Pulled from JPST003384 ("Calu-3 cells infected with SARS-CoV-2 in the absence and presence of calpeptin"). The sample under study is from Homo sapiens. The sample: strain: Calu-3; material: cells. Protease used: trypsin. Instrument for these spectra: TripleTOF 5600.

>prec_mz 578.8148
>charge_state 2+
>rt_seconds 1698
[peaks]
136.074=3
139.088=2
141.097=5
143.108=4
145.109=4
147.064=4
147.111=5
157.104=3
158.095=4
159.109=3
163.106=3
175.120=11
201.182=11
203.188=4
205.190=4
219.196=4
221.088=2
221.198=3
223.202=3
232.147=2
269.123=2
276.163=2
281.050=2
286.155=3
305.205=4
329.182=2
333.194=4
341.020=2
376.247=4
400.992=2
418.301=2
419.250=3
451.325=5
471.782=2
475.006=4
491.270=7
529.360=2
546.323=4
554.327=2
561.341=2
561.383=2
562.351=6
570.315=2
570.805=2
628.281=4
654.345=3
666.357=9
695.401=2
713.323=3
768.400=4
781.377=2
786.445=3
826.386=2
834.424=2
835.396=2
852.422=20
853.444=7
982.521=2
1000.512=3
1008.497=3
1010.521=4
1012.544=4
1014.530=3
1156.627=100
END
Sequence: [iTRAQ8plex]-ADYNLTR (90%)
Modified residues: an iTRAQ 8-plex tag on the N-terminus
Precursor error: -3.5 ppm
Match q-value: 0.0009
Source protein: Valine--tRNA ligase (VARS1, P26640)
Species: Homo sapiens
Measured neutral mass: 1155.615 Da
Stretches of unproven order: N4-L5
Matched peaks:
175.120: y1+
276.163: y2+
666.357: y5+
781.377: y6+
376.247: b1+
491.270: b2+
654.345: b3+
982.521: b6+
158.095: y1-NH3+
1156.627: parent+
136.074: Y immonium